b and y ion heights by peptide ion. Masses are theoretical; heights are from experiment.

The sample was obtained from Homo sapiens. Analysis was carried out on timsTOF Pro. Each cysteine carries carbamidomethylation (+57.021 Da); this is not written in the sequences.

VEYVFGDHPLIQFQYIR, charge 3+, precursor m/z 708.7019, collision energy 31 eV
| 1013.015 | 100 | y16^2,
| 967.536 | 44 | y7,
| 948.494 | 72 | y15^2,
| 817.428 | 84 | y13^2,
| 773.390 | 65 | b13^2,
| 743.894 | 87 | y12^2,
| 726.393 | 94 | y5,
| 638.318 | 65 | b5,
| 491.250 | 35 | b4,
| 392.182 | 70 | b3

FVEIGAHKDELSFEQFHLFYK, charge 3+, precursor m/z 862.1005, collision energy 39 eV
| 1587.784 | 12 | y12,
| 1473.737 | 45 | b13,
| 1458.742 | 30 | y11,
| 1345.658 | 6 | y10,
| 1258.625 | 46 | y9,
| 1169.579 | 50 | y19^2,
| 1138.063 | 5 | b19^2,
| 1126.553 | 23 | b10,
| 1111.557 | 40 | y8,
| 1105.057 | 51 | y18^2,
| 1064.529 | 27 | b18^2,
| 1048.515 | 37 | y17^2,
| 1020.005 | 51 | y16^2,
| 1007.987 | 63 | b17^2,
| 984.486 | 54 | y15^2,
| 982.515 | 24 | y7,
| 939.457 | 31 | b16^2,
| 915.957 | 72 | y14^2,
| 882.483 | 14 | b8,
| 865.923 | 46 | b15^2,
| 854.456 | 43 | y6,
| 729.874 | 100 | y11^2,
| 707.388 | 90 | y5,
| 673.332 | 57 | y10^2,
| 663.838 | 66 | b12^2,
| 620.322 | 83 | b11^2,
| 617.329 | 39 | b6,
| 570.329 | 38 | y4,
| 563.780 | 74 | b10^2,
| 489.271 | 49 | b4,
| 457.245 | 43 | y3,
| 376.187 | 78 | b3

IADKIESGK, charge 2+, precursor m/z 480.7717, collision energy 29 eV
| 847.452 | 75 | y8,
| 814.430 | 4 | b8,
| 776.415 | 31 | y7,
| 670.377 | 30 | b6,
| 661.388 | 24 | y6,
| 533.293 | 100 | y5,
| 428.250 | 30 | b4,
| 420.209 | 62 | y4

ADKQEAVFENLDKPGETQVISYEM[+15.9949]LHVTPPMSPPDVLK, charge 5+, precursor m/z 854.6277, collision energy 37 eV
| 1370.145 | 66 | b24^2,
| 1135.084 | 37 | y20^2,
| 1132.527 | 7 | b10,
| 1085.550 | 59 | y19^2,
| 1080.576 | 65 | y10,
| 1029.008 | 53 | y18^2,
| 1018.484 | 53 | b9,
| 1000.982 | 46 | b18^2,
| 983.523 | 28 | y9,
| 886.470 | 24 | y8,
| 886.429 | 91 | b16^2,
| 765.921 | 60 | y14^2,
| 755.430 | 65 | y7,
| 742.373 | 42 | b7,
| 668.398 | 59 | y6,
| 643.305 | 38 | b6,
| 572.267 | 41 | b5,
| 571.345 | 100 | y5,
| 566.767 | 91 | b10^2,
| 540.792 | 66 | y10^2,
| 492.265 | 72 | y9^2,
| 359.265 | 49 | y3

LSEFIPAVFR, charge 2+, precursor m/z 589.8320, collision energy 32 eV
| 1065.573 | 25 | y9,
| 1004.545 | 24 | b9,
| 978.541 | 42 | y8,
| 849.498 | 41 | y7,
| 758.408 | 26 | b7,
| 702.430 | 52 | y6,
| 590.318 | 22 | b5,
| 589.346 | 100 | y5,
| 492.293 | 19 | y4,
| 477.234 | 19 | b4,
| 330.166 | 15 | b3,
| 322.187 | 16 | y2

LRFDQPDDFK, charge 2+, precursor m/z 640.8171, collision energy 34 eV
| 1134.521 | 34 | b9,
| 1011.442 | 33 | y8,
| 987.453 | 100 | b8,
| 872.426 | 22 | b7,
| 757.399 | 51 | b6,
| 749.346 | 36 | y6,
| 660.346 | 33 | b5,
| 621.288 | 30 | y5,
| 532.288 | 62 | b4,
| 409.208 | 66 | y3,
| 294.181 | 63 | y2

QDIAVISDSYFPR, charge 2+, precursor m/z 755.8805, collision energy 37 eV
| 1382.695 | 12 | y12,
| 1267.668 | 13 | y11,
| 1239.589 | 19 | b11,
| 1154.584 | 23 | y10,
| 1092.521 | 16 | b10,
| 1083.547 | 19 | y9,
| 984.479 | 75 | y8,
| 871.394 | 100 | y7,
| 784.362 | 17 | y6,
| 727.398 | 11 | b7,
| 669.336 | 15 | y5,
| 640.366 | 15 | b6,
| 582.303 | 14 | y4,
| 527.282 | 41 | b5,
| 428.214 | 34 | b4,
| 419.240 | 18 | y3,
| 357.177 | 30 | b3,
| 272.172 | 16 | y2,
| 244.093 | 23 | b2

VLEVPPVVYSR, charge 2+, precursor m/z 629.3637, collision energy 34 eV
| 1083.609 | 17 | b10,
| 1045.568 | 42 | y9,
| 916.525 | 58 | y8,
| 817.457 | 87 | y7,
| 720.404 | 100 | y6,
| 623.351 | 54 | y5,
| 538.324 | 47 | b5,
| 524.283 | 26 | y4,
| 441.271 | 49 | b4,
| 425.214 | 55 | y3,
| 342.202 | 56 | b3

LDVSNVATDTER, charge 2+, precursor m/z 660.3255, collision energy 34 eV
| 1206.560 | 32 | y11,
| 1091.533 | 53 | y10,
| 1016.490 | 51 | b10,
| 992.464 | 95 | y9,
| 905.432 | 44 | y8,
| 791.389 | 47 | y7,
| 692.321 | 42 | y6,
| 628.330 | 100 | b6,
| 621.284 | 57 | y5,
| 529.262 | 68 | b5,
| 415.219 | 66 | b4,
| 405.209 | 51 | y3,
| 328.187 | 51 | b3

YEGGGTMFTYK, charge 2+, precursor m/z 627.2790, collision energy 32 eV
| 1090.487 | 24 | y10,
| 961.445 | 97 | y9,
| 904.423 | 81 | y8,
| 847.402 | 100 | y7,
| 696.266 | 82 | b7,
| 689.333 | 50 | y5,
| 411.224 | 93 | y3

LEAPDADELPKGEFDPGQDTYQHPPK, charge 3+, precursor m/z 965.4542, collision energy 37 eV
| 1291.096 | 83 | y23^2,
| 1267.607 | 51 | y11,
| 1092.024 | 66 | y19^2,
| 985.474 | 32 | y8,
| 970.961 | 86 | y17^2,
| 955.444 | 50 | b18^2,
| 858.387 | 57 | y15^2,
| 814.378 | 86 | b15^2,
| 712.315 | 54 | b7,
| 634.307 | 79 | y11^2,
| 314.171 | 100 | b3

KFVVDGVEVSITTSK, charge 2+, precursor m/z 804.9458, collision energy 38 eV
| 1480.789 | 25 | y14,
| 1462.779 | 57 | b14,
| 1375.747 | 87 | b13,
| 1333.721 | 26 | y13,
| 1274.699 | 32 | b12,
| 1234.652 | 34 | y12,
| 1135.584 | 53 | y11,
| 1060.567 | 47 | b10,
| 1020.557 | 54 | y10,
| 973.535 | 74 | b9,
| 874.467 | 6 | b8,
| 864.467 | 43 | y8,
| 745.424 | 32 | b7,
| 735.425 | 55 | y7,
| 646.356 | 24 | b6,
| 636.356 | 86 | y6,
| 589.334 | 46 | b5,
| 549.324 | 67 | y5,
| 474.307 | 100 | b4,
| 436.240 | 66 | y4,
| 375.239 | 86 | b3,
| 335.193 | 69 | y3,
| 276.171 | 95 | b2

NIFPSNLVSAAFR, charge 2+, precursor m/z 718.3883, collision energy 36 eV
| 1208.642 | 15 | y11,
| 1061.574 | 100 | y10,
| 1043.552 | 6 | b10,
| 964.521 | 31 | y9,
| 885.483 | 20 | b8,
| 877.489 | 20 | y8,
| 786.414 | 6 | b7,
| 763.446 | 20 | y7,
| 673.330 | 21 | b6,
| 650.362 | 52 | y6,
| 559.287 | 20 | b5,
| 551.294 | 31 | y5,
| 472.255 | 30 | b4,
| 464.262 | 25 | y4,
| 375.203 | 24 | b3,
| 228.134 | 31 | b2